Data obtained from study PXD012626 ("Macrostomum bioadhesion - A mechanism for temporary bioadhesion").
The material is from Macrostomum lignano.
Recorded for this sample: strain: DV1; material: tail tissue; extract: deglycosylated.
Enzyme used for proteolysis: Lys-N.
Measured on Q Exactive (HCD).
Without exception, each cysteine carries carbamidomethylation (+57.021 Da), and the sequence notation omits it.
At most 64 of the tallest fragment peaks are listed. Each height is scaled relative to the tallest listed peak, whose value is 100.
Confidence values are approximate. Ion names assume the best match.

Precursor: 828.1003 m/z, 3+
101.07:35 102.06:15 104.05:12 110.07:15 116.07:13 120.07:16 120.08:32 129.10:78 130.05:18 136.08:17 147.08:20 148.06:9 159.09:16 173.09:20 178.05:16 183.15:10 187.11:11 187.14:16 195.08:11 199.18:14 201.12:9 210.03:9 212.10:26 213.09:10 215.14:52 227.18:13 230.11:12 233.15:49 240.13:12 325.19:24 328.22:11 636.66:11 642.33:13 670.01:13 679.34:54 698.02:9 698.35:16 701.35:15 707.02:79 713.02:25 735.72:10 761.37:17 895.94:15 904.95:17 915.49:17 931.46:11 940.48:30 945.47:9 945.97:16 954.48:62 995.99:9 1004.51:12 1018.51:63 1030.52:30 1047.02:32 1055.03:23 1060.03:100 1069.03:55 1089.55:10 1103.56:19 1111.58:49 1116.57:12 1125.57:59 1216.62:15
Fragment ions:
y1	120.07
y2	233.15
b3 2+	173.09
b8	915.49
b9	1030.52
b13 2+	761.37
b16 2+	904.95
b17 2+	954.48
b18 2+	1018.51
b19 2+	1069.03
b20 2+	1125.57
y1-H2O	102.06
y2-H2O	215.14
y3-H2O	328.22
y18-NH3 2+	1004.51
b2-H2O	240.13
b16-H2O 2+	895.94
b17-H2O 2+	945.47
b17-NH3 2+	945.97
b19-H2O 2+	1060.03
b20-H2O 2+	1116.57
internal SV	187.11
internal LL-CO	199.18
internal SI	201.12
internal QT-H2O	212.10
internal LL	227.18
internal QT	230.11
immonium Q	101.07
immonium Y	136.08
Proposed peptides:
1) KESIVRSDDYGRDLSSVQTLLT: probable, 90%
Error: +3.2 ppm | Bonds covered: 10 of 21 | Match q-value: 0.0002